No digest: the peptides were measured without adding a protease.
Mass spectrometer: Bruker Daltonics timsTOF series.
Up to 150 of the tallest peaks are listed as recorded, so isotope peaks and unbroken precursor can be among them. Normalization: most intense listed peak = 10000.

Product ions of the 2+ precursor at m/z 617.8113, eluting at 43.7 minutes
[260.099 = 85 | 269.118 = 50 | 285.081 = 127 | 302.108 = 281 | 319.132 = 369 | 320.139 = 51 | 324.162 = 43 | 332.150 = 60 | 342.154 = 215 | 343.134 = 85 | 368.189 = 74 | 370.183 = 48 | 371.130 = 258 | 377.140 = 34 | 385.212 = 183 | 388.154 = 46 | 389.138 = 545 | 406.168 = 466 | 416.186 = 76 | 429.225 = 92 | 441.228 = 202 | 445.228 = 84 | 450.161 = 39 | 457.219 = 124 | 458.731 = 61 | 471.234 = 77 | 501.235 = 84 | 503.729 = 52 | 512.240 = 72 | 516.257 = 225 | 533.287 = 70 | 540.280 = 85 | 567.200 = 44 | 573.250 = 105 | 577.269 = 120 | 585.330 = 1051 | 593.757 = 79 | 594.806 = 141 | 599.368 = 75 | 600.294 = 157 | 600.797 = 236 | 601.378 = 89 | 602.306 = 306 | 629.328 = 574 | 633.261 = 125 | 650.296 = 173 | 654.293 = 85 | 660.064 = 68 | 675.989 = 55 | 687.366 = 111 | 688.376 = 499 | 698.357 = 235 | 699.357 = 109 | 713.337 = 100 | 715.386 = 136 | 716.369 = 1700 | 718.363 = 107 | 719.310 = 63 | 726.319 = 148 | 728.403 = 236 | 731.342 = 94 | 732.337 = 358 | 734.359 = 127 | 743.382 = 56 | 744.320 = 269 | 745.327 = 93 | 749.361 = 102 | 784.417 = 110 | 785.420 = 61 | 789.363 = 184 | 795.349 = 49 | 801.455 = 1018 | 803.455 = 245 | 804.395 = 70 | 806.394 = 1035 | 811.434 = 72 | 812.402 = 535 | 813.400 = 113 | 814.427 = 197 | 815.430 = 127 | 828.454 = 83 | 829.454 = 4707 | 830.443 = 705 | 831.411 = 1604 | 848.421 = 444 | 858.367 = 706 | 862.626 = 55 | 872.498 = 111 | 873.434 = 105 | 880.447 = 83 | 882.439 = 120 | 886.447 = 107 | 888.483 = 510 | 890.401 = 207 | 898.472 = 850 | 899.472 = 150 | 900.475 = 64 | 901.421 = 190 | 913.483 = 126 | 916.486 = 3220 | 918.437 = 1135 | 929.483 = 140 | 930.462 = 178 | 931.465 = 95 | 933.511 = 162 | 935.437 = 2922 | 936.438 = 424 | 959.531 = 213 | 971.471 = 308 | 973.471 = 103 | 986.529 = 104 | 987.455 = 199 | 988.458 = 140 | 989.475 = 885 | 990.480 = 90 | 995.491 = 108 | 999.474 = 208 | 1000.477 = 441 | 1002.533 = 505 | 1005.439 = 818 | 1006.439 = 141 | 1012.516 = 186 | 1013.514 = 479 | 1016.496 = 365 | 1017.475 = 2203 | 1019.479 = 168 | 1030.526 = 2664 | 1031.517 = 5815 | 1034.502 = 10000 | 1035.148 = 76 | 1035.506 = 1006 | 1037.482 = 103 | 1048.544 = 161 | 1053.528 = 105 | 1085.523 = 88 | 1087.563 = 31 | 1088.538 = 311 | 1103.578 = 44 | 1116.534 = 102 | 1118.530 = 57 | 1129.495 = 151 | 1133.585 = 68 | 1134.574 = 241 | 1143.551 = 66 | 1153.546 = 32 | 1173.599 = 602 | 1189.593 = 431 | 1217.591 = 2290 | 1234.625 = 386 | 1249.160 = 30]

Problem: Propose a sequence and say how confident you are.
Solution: TVVERMLSNW
Confidence: very strong, 99%
Not ruled out: nothing close

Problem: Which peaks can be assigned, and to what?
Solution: 319.132 -> y(2); 406.168 -> y(3); 650.296 -> y(5); 806.394 -> y(6); 935.437 -> y(7); 1034.502 -> y(8); 1133.585 -> y(9); 429.225 -> b(4); 585.330 -> b(5); 716.369 -> b(6); 829.454 -> b(7); 916.486 -> b(8); 1030.526 -> b(9); 302.108 -> y(2)-NH3; 388.154 -> y(3)-H2O; 389.138 -> y(3)-NH3; 501.235 -> y(4)-H2O; 633.261 -> y(5)-NH3; 789.363 -> y(6)-NH3; 1016.496 -> y(8)-H2O; 1017.475 -> y(8)-NH3; 1116.534 -> y(9)-NH3; 698.357 -> b(6)-H2O; 811.434 -> b(7)-H2O; 898.472 -> b(8)-H2O; 1012.516 -> b(9)-H2O; 1013.514 -> b(9)-NH3; 688.376 -> a(6); 801.455 -> a(7); 888.483 -> a(8); 1002.533 -> a(9); 1234.625 -> parent; 385.212 -> internal VER; 516.257 -> internal VERM; 320.139 -> y(2) M+1; 699.357 -> b(6)-H2O M+1; 899.472 -> b(8)-H2O M+1; 900.475 -> b(8)-H2O M+2; 936.438 -> y(7) M+1; 1035.506 -> y(8) M+1

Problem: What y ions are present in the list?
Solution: y2, y3, y5, y6, y7, y8 and y9.